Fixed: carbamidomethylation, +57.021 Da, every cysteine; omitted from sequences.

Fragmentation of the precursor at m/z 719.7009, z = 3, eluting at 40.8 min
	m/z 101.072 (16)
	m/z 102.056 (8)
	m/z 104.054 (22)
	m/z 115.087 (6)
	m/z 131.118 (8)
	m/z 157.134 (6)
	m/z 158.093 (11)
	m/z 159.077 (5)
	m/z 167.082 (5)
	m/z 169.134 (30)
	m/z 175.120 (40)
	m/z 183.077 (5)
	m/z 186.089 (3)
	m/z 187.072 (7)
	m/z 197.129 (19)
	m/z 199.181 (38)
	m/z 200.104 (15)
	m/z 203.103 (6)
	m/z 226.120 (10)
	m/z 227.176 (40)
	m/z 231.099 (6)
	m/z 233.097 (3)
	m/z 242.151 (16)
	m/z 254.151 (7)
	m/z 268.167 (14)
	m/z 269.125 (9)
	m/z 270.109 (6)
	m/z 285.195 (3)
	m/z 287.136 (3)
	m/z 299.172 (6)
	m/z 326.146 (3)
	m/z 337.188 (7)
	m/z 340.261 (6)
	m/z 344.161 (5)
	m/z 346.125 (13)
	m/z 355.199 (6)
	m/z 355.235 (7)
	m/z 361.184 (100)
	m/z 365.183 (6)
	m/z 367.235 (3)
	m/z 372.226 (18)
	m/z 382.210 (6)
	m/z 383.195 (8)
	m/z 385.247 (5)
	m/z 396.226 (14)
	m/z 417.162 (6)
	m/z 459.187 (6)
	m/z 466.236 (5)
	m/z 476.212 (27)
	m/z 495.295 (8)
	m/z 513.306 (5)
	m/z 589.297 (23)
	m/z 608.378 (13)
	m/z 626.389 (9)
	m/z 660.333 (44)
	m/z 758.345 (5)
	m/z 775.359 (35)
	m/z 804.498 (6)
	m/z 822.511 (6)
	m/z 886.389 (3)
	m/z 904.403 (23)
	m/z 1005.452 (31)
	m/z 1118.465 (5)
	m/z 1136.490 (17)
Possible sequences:
1) ILLQGTPVAQMTEDAIDGER	99%
Modified residues: none | Molecular formula: C91H153N25O33S | Share of listed intensity explained: 83% | Bond coverage: 13 of 19 | Protein: Complement C3 (C3, Q2UVX4) | Protein's organism: Bos taurus | Measured neutral mass: 2156.081 Da | Residues whose order the peaks leave open: Q4-T6, P7-V8, A9-Q10, G18-E19
Identified fragments: {"y1": 175.12, "y3": 361.18, "y4": 476.21, "y5": 589.30, "y6": 660.33, "y7": 775.36, "y8": 904.40, "y9": 1005.45, "y10": 1136.49, "b2": 227.18, "b3": 340.26, "b6": 626.39, "b8": 822.51, "y1-NH3": 158.09, "y2-NH3": 287.14, "y3-NH3": 344.16, "y4-NH3": 459.19, "y8-H2O": 886.39, "b6-H2O": 608.38, "b8-H2O": 804.50, "a2": 199.18, "int(GT)": 159.08, "int(PV-CO)": 169.13, "int(QG)": 186.09, "int(DA)": 187.07, "int(PV)": 197.13, "int(AQ)": 200.10, "int(TE-CO)": 203.10, "int(TE)": 231.10, "int(MT)": 233.10, "int(LQ)": 242.15, "int(PVA)": 268.17, "int(LQG)": 299.17, "int(TED)": 346.13, "int(GTPV)": 355.20, "int(LLQ)": 355.24, "int(PVAQ)": 396.23, "int(TEDA)": 417.16, "imm Q": 101.07, "imm E": 102.06, "imm M": 104.05}

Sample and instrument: The sample originates from Homo sapiens. Proteins were digested with trypsin. The mass spectrometer used was Q Exactive, with HCD as the fragmentation method.